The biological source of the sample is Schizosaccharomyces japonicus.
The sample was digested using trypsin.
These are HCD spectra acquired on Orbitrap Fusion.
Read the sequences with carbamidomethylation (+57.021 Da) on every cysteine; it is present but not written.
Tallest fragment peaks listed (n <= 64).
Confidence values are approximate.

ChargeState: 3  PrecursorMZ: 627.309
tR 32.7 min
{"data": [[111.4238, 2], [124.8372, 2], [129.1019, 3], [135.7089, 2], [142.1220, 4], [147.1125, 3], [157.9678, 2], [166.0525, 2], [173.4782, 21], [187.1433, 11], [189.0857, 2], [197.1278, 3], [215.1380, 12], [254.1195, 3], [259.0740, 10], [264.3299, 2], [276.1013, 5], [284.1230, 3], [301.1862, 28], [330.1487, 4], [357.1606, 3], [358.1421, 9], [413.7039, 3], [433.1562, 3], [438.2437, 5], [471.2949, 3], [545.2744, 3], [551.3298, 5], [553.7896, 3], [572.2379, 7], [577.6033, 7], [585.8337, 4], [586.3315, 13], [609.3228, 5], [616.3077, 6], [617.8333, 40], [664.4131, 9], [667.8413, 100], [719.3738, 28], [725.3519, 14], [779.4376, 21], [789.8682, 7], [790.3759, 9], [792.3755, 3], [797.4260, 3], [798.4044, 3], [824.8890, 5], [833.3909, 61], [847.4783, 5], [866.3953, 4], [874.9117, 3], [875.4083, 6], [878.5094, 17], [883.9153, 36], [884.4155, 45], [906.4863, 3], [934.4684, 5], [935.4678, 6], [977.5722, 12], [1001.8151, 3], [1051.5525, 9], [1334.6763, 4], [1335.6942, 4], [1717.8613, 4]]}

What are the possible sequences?
ITSEDPGEGFKPSSGMIK (confident, 99%)

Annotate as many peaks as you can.
| m/z | ion |
|---|---|
| 147.1125 | y1 |
| 719.3738 | y7 |
| 847.4783 | y8 |
| 1051.5525 | y10 |
| 1334.6763 | y13 |
| 667.8413 | y13 2+ |
| 725.3519 | y14 2+ |
| 789.8682 | y15 2+ |
| 833.3909 | y16 2+ |
| 883.9153 | y17 2+ |
| 215.1380 | b2 |
| 129.1019 | y1-H2O |
| 874.9117 | y17-H2O 2+ |
| 875.4083 | y17-NH3 2+ |
| 197.1278 | b2-H2O |
| 187.1433 | a2 |
| 189.0857 | int. TS |
| 284.1230 | int. PGE |
| 433.1562 | int. TSED |
| 616.3077 | int. PGEGFK |
| 790.3759 | y15 2+ isotope |
| 884.4155 | y17 2+ isotope |
Apparently also in the isolation window: QM(+15.99)VVDILHPGK [z=2] - b2 276.1013, y3 301.1862, y4 438.2437, y5 551.3298, y6 664.4131, y7 779.4376, y8 878.5094, y9 977.5722